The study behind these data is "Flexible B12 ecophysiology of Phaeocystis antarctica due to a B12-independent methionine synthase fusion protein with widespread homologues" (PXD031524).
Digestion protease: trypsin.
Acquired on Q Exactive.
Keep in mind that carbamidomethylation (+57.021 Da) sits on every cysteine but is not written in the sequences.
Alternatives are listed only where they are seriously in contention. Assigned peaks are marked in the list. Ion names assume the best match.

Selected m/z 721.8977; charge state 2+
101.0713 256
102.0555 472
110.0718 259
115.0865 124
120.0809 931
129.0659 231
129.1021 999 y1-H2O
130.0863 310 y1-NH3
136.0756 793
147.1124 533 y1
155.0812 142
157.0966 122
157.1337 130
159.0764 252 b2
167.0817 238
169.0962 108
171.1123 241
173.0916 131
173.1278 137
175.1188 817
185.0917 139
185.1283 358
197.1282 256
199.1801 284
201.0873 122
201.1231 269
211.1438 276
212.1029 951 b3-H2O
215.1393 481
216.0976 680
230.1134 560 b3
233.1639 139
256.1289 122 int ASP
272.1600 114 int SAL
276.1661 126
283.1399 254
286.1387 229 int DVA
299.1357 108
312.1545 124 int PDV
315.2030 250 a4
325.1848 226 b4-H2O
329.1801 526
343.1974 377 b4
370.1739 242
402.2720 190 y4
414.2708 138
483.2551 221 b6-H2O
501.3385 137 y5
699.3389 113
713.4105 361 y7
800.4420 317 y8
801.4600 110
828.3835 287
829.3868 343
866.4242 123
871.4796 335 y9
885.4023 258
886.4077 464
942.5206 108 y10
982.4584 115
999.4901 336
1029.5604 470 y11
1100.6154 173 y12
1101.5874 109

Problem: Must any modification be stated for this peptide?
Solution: No reportable modification.

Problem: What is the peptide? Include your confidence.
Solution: ASALASAASPDVAALK
Confidence: 99%